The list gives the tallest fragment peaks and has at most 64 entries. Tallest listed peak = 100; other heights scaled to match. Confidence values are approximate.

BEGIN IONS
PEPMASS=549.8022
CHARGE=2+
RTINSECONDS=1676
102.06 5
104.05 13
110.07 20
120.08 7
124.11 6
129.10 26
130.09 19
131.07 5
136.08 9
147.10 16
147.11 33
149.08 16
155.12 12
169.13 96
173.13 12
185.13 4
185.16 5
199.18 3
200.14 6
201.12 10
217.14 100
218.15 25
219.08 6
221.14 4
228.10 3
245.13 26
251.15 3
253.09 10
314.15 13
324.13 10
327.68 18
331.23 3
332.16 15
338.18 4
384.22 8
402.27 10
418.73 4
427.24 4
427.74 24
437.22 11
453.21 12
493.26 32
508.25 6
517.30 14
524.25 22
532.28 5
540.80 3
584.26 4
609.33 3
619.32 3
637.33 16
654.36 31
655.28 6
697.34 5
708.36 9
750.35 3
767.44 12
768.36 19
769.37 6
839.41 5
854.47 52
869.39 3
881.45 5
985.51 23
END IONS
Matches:
1. IMSLHDAIAK 0.99
Mods: none | Formula: C48H83N13O14S | Monoisotopic mass: 1097.5903 Da | Explained intensity: 69% | Neutral mass: 1097.590 Da | Stretches of unproven order: none
Ion assignments:
mz,ion
147.11,y1+
218.15,y2+
331.23,y3+
402.27,y4+
517.30,y5+
654.36,y6+
327.68,y6++
767.44,y7+
384.22,y7++
854.47,y8+
427.74,y8++
985.51,y9+
493.26,y9++
245.13,b2+
332.16,b3+
697.34,b6+
881.45,b8+
129.10,y1-H2O+
130.09,y1-NH3+
200.14,y2-H2O+
201.12,y2-NH3+
637.33,y6-NH3+
418.73,y8-H2O++
314.15,b3-H2O+
427.24,b4-H2O+
750.35,b7-H2O+
217.14,a2+
540.80,p-H2O++
185.13,internal AI
219.08,internal MS
251.15,internal LH
253.09,internal HD
324.13,internal HDA
338.18,internal SLH
437.22,internal LHDA
453.21,internal SLHD
104.05,immonium M
110.07,immonium H

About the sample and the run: Protease used: trypsin. MS instrument: Q Exactive HF | fragmentation: HCD.